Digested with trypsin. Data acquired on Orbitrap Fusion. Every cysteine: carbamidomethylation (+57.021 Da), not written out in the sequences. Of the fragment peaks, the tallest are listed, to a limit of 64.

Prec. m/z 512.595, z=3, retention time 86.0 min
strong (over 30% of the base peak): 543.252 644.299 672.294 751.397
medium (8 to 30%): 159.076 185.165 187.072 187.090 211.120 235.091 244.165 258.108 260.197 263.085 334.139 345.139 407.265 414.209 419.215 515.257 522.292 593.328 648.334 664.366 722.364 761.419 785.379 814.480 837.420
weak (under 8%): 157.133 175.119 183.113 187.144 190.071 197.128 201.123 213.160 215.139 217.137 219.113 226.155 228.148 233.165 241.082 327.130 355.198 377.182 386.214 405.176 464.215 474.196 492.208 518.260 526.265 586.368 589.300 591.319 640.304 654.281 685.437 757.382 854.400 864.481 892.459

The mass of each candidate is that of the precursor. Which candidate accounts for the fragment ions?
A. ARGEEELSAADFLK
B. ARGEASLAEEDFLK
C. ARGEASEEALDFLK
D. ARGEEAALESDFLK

A, peptide ARGEEELSAADFLK. Matched ions (b and y): 12 for A, 6 for B, 6 for C and 6 for D.

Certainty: very high, 99%
Matched peaks:
260.197,y2 +LK
407.265,y3 +F
522.292,y4 +D
593.328,y5 +A
664.366,y6 +A
751.397,y7 +S
864.481,y8 +L
228.148,b2 +AR
414.209,b4 +GE
543.252,b5 +E
672.294,b6 +E
785.379,b7 +L
211.120,b2-NH3
654.281,b6-H2O
854.400,b8-H2O
386.214,a4
515.257,a5
644.299,a6
757.382,a7
159.076,int(SA)
183.113,int(LS-H2O)
187.072,int(GE)
201.123,int(LS)
258.108,int(AAD)
334.139,int(ADF)
345.139,int(SAAD)
405.176,int(AADF)